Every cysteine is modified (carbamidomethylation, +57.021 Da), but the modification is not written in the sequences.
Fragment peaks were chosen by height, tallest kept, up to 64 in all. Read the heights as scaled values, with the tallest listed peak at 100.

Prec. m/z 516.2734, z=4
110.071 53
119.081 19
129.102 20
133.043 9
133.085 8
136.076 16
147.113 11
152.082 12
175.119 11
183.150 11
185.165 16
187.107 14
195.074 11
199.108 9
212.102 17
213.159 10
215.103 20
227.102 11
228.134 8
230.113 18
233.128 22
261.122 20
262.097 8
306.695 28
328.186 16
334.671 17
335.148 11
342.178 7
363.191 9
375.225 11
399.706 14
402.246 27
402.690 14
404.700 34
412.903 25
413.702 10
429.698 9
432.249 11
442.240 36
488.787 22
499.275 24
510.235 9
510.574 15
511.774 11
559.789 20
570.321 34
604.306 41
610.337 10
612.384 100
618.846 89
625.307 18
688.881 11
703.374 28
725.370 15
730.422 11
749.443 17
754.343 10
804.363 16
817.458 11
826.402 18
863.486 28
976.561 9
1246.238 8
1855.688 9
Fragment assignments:
110.071	immonium H
136.076	immonium Y
175.119	y1
199.108	int. TP
227.102	int. PE
228.134	int. IN
233.128	int. PY-CO
261.122	int. PY
306.695	y6^2+
334.671	b5^2+
375.225	y7^2+
402.246	y4
404.700	b7-H2O^2+
412.903	y11^3+
413.702	b7^2+
432.249	y8^2+
442.240	b3
488.787	y9^2+
511.774	precursor-H2O^4+
570.321	y10^2+
610.337	y11-NH3^2+
612.384	y6
618.846	y11^2+
625.307	int. PYINH
688.881	y13-H2O^2+
749.443	y7
826.402	b7
863.486	y8
976.561	y9
Best match: [Acetyl]-RKDPEGTPYINHPIGVAR
Match confidence: very strong, 99%
Formula: C91H144N28O27
Mass error: -5.4 ppm
Matched intensity: 59%
Bond coverage: 10 of 17
Source protein: Guanosine-3',5'-bis(diphosphate) 3'-pyrophosphohydrolase MESH1 (HDDC3, Q8N4P3)
Stretches of unproven order: R1-D3, P4-E5, G6-T7, P13-I14, G15-A17

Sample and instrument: Sampled organism(s): Homo sapiens. Protease used: trypsin. Ions fragmented via HCD.